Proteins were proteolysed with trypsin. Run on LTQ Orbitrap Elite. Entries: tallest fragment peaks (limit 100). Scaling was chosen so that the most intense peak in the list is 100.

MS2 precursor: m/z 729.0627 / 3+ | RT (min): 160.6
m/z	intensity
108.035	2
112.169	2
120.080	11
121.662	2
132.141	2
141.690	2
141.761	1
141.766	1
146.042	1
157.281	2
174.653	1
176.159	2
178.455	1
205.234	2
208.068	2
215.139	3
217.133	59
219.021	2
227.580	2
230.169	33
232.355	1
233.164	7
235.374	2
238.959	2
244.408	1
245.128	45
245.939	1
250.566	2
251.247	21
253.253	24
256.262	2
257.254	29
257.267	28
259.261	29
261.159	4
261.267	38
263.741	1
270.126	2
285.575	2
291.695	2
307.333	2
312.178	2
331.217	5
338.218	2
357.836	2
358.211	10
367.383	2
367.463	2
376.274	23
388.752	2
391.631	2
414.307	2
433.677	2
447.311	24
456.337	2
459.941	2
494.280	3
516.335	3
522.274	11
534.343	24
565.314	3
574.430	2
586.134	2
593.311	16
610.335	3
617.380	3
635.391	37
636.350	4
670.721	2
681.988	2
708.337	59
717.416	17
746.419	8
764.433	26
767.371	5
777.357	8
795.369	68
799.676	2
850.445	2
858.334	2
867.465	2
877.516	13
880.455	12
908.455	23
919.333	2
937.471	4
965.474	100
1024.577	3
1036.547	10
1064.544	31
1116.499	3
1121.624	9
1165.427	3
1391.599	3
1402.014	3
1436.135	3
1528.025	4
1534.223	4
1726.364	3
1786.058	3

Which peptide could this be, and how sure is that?
#1 [TMT6plex]-EYADSLGVPFLETSAK[TMT6plex] (99%)

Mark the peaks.
120.080	immonium F
217.133	internal PF-CO
230.169	tag ion
233.164	internal FL-CO
245.128	internal PF
261.159	internal FL
331.217	a1
358.211	internal PFL
376.274	y1
447.311	y2
494.280	a2
516.335	y3-H2O
522.274	b2
534.343	y3
565.314	a3
593.311	b3
617.380	y4-H2O
635.391	y4
708.337	b4
746.419	y5-H2O
764.433	y5
767.371	a5
777.357	b5-H2O
795.369	b5
877.516	y6
880.455	a6
908.455	b6
965.474	b7
1024.577	y7
1036.547	a8
1064.544	b8

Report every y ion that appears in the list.
y1, y2, y3, y4, y5, y6 and y7.

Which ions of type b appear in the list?
b2, b3, b4, b5, b6, b7 and b8.